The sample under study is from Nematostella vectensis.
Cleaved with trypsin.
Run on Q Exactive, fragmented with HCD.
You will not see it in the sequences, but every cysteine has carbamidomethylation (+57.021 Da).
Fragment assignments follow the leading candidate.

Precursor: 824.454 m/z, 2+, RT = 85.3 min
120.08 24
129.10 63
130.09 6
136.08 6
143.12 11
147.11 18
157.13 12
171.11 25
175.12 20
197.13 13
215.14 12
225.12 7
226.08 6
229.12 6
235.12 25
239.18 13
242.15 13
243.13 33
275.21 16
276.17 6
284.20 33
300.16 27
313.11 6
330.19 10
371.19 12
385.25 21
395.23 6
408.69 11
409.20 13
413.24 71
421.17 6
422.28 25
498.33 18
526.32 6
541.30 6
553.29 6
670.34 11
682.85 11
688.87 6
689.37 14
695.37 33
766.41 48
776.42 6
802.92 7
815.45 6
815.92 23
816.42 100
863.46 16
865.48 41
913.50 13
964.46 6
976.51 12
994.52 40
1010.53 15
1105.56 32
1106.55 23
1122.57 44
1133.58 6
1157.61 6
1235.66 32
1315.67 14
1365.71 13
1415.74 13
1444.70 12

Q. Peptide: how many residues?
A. It has 15 residues.

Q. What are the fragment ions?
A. 147.11 (y1 +K), 275.21 (y2 +K), 422.28 (y3 +F), 695.37 (y6 +GTD), 766.41 (y7 +A), 865.48 (y8 +V), 994.52 (y9 +E), 1122.57 (y10 +Q), 1235.66 (y11 +I), 682.85 (y12^2+ +E), 171.11 (b2 +LG), 284.20 (b3 +L), 413.24 (b4 +E), 526.32 (b5 +I), 129.10 (y1-H2O), 130.09 (y1-NH3), 976.51 (y9-H2O), 1105.56 (y10-NH3), 395.23 (b4-H2O), 143.12 (a2), 385.25 (a4), 498.33 (a5), 815.45 (parent-H2O^2+), 215.14 (internal LE-CO), 225.12 (internal LE-H2O), 229.12 (internal EV), 242.15 (internal IQ), 243.13 (internal LE), 276.17 (internal FK), 300.16 (internal GLE), 371.19 (internal EIQ), 421.17 (internal GTDF), 120.08 (imm. F)

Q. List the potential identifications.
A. LGLEIQEVAGTDFKK - confident
Further peaks fit a co-eluting peptide: ENSAQQMQIEGTFFSSGETVKR, charge 3, m/z 825.39; its peaks: 175.12 (y1), 776.42 (y7), 863.46 (y8), 1010.53 (y9), 1315.67 (y12), 1444.70 (y13)